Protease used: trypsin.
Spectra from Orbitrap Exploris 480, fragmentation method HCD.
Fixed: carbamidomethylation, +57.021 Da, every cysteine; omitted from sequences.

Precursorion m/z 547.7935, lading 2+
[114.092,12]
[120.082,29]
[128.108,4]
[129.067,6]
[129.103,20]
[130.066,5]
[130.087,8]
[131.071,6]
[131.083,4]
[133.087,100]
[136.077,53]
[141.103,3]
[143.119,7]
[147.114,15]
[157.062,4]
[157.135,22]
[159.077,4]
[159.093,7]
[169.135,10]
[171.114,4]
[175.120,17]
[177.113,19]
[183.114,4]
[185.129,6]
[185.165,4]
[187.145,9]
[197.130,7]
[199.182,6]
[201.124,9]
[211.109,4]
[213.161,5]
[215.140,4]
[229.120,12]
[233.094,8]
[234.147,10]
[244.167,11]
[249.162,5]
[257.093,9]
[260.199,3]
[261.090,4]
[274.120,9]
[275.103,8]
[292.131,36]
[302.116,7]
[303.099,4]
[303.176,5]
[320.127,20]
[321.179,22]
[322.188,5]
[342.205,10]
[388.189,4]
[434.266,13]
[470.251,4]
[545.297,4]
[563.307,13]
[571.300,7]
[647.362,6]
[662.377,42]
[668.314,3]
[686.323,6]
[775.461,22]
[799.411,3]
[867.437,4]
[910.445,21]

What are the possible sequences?
[+42.0106]-NYIVEISSK 0.85

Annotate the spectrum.
129.07 (a1), 129.10 (y1-H2O), 130.09 (y1-NH3), 136.08 (immonium Y), 147.11 (y1), 157.06 (b1), 234.15 (y2), 292.13 (a2), 302.12 (b2-H2O), 303.10 (b2-NH3), 320.13 (b2), 321.18 (y3), 342.21 (int(IVE)), 434.27 (y4), 545.30 (y5-H2O), 563.31 (y5), 662.38 (y6), 775.46 (y7)

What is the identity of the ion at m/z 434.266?
Assignment for m/z 434.266: y4, i.e. the last 4 residues (ISSK), charge 1+.

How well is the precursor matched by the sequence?
Error +6.3 ppm vs. calculated m/z 547.7900.